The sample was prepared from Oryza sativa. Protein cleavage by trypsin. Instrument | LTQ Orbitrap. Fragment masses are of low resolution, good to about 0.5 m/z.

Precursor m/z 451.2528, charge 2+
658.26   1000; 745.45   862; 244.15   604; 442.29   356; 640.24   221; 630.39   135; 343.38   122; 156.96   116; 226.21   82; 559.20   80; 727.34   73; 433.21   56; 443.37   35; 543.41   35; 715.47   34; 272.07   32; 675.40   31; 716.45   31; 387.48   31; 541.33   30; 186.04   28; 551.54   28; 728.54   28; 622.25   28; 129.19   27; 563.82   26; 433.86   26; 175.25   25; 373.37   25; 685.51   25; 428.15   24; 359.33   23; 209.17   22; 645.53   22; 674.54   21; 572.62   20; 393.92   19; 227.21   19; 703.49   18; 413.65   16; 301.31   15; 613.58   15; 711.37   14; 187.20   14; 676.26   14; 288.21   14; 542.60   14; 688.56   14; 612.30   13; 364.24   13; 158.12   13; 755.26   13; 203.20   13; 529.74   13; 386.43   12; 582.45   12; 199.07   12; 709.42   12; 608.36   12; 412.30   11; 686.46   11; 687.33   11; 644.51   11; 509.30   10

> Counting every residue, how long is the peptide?
The peptide has 9 residues.

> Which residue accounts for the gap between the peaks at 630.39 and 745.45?
The separation is 115.06, consistent with aspartate (D) at residue mass 115.03.

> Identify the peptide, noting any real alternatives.
GVDSSLVPK (99%)

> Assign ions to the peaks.
156.96  b2
226.21  y2-18
244.15  y2 or a3
272.07  b3
343.38  y3
359.33  b4
373.37  y7^2+
428.15  b5-18
442.29  parent-18^2+
541.33  b6-18
543.41  y5
559.20  b6
630.39  y6
640.24  b7-18
658.26  b7
745.45  y7

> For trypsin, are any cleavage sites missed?
The peptide contains none.